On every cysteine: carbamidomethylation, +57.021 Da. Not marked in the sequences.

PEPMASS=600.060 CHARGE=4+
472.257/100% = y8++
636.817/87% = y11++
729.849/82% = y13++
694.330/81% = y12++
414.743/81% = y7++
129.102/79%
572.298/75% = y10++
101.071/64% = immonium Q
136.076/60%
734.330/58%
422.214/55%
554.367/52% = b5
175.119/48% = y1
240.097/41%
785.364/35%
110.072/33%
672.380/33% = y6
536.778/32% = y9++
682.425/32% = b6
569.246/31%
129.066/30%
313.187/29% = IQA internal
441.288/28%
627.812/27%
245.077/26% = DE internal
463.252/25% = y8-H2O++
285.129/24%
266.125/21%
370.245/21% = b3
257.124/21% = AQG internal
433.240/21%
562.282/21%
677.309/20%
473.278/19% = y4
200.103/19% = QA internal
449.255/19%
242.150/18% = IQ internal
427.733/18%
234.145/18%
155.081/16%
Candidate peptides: {"KIQALQQ(deam)QADEAEDRAQGLQR": 0.35, "KIQALQQQ(deam)ADEAEDRAQGLQR": 0.30, "KIQALQQQADEAEDRAQGLQR selected as M+1": 0.30}
Protein match: Tropomyosin alpha-4 chain (TPM4, P67936)
Position in protein: 13-33
Taxon: Homo sapiens
Observed mass: 2396.211 Da

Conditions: This sample is of Homo sapiens origin. The sample: material: fibroblast cells; treatment: interleukin 1-beta; extract: nuclear protein fraction; method: data-dependent LC-MS/MS, Q Exactive, label-free. For digestion, trypsin was used. Fragmented by HCD.